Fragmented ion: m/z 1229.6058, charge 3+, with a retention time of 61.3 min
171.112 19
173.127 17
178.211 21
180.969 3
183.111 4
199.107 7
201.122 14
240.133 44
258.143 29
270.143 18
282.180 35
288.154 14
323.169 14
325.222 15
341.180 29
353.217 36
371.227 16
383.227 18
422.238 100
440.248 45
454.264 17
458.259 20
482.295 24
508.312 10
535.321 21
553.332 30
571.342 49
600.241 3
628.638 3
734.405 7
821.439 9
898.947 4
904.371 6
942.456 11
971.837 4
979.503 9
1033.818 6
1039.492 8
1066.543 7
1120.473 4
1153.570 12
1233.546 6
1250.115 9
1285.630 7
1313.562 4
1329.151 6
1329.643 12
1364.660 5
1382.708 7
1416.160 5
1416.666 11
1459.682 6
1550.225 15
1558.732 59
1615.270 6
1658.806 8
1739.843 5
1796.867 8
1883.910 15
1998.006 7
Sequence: VASISLPTSCASAGTQCLISGWGNTKSSGTSYPDVLK (prob. 0.99)
PTMs: none | Formula: C158H256N42O55S2 | Precursor mass error: -0.3 ppm | Source protein: Serine protease 1 (PRSS1, P00760) | Residues the ladder does not order: V1-A2, P7-T8, G14-I19, W22-N24, T25-K26, G29-T30, P33-K37
Identified fragments:
* 1558.732 = b32++
* 571.342 = b6
* 440.248 = b5-H2O
* 240.133 = b3-H2O
* 353.217 = b4-H2O
* 553.332 = b6-H2O
* 258.143 = b3
* 458.259 = b5
* 171.112 = b2
* 270.143 = int. SIS-H2O
* 173.127 = int. SI-CO
* 371.227 = b4
* 1550.225 = b32-NH3++
* 1883.910 = y18
* 201.122 = int. SI
* 288.154 = int. SIS
* 1153.570 = y11
* 1329.643 = y26++ isotope
* 1416.666 = y28++ isotope
* 942.456 = y18++
* 979.503 = y9
* 821.439 = y7
* 1250.115 = y24++
* 1658.806 = y33++
* 1796.867 = y17
* 199.107 = int. PT
* 1382.708 = y13
* 734.405 = y6
* 1285.630 = y25++
* 1066.543 = y10
* 1615.270 = y32++
* 1329.151 = y26++
* 1459.682 = y29++
* 1364.660 = y27++
* 1416.160 = y28++
* 1739.843 = y16
* 898.947 = y17++
* 183.111 = int. SI-H2O

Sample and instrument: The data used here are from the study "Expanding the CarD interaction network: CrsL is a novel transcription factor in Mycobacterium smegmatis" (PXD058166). This sample is of Mycolicibacterium smegmatis origin. Cleavage enzyme: trypsin. Mass spectrometer: Orbitrap Fusion Lumos. Fragmentation method: HCD.